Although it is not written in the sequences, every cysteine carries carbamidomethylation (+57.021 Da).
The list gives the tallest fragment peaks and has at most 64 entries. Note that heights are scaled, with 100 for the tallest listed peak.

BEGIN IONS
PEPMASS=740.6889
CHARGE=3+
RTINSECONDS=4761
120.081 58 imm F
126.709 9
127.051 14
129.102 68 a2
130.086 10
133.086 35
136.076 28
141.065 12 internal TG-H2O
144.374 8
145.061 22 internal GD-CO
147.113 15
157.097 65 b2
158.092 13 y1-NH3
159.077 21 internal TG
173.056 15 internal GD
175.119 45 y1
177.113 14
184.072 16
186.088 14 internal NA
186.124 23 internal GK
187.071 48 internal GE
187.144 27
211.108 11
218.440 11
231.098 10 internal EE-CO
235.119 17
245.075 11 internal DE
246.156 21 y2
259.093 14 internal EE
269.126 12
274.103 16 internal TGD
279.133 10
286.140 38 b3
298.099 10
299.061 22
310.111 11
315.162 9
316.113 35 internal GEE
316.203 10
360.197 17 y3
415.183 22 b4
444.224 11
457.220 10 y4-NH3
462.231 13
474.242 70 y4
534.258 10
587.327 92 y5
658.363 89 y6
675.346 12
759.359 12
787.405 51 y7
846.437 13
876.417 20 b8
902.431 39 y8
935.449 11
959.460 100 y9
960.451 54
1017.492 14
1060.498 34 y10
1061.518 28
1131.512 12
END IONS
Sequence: VGEEFGKEVNATGDEAINNAR
Confidence in the match: very strong
Modifications: none
Calculated mass: 2219.0455 Da
Precursor error: -0.3 ppm
Matched intensity: 69%
Cleavages seen: 14 of 20
Neutral mass: 2219.045 Da

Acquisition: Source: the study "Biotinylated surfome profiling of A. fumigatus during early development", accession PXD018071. Sample origin: Aspergillus fumigatus CEA10. Surface proteins of Aspergillus fumigatus were labelled with Sulfo-NHS-LC-Biotin at several developmental stages (dormant conidia, swollen conidia, germlings, hyphae). Biotinylated samples were compared with non-biotinylated controls, and PBS and SDS extracts were analysed separately. Peptides were generated by digestion with trypsin. Run on Q Exactive HF.